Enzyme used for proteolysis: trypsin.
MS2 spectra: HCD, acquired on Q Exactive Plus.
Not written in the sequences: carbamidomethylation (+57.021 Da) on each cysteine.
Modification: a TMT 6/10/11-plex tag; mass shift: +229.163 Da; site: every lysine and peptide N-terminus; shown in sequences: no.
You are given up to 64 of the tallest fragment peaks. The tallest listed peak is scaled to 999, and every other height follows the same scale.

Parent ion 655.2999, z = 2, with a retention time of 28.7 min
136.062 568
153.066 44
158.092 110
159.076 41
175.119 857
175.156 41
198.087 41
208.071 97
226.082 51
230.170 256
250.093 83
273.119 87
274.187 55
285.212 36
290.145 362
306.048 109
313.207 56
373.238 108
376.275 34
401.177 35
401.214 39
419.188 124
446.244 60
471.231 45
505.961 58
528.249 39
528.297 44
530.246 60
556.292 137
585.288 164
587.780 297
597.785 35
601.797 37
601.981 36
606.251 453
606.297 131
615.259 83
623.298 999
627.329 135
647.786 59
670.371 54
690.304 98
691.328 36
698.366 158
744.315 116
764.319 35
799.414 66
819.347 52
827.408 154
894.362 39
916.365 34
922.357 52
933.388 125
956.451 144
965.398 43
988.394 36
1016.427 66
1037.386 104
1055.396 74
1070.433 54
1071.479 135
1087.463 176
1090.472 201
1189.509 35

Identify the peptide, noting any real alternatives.
M(ox)NEAAEEDR, very high, 99%

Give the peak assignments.
  158.092 y1-NH3
  175.119 y1
  230.170 intact tag
  273.119 y2-NH3
  290.145 y2
  401.177 y3-H2O
  419.188 y3
  556.292 b3-CH4SO
  623.298 precursor-CH4SO++
  627.329 b4-CH4SO
  690.304 y6
  691.328 b4
  698.366 b5-CH4SO
  819.347 y7
  827.408 b6-CH4SO
  916.365 y8-NH3
  933.388 y8
  956.451 b7-CH4SO
  1071.479 b8-CH4SO

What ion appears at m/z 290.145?
m/z: 290.145 | Ion: y2 | Description: the last 2 residues (DR), charge 1+

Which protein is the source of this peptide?
Protein IWS1 homolog (IWS1, Q96ST2), residues 567 to 575.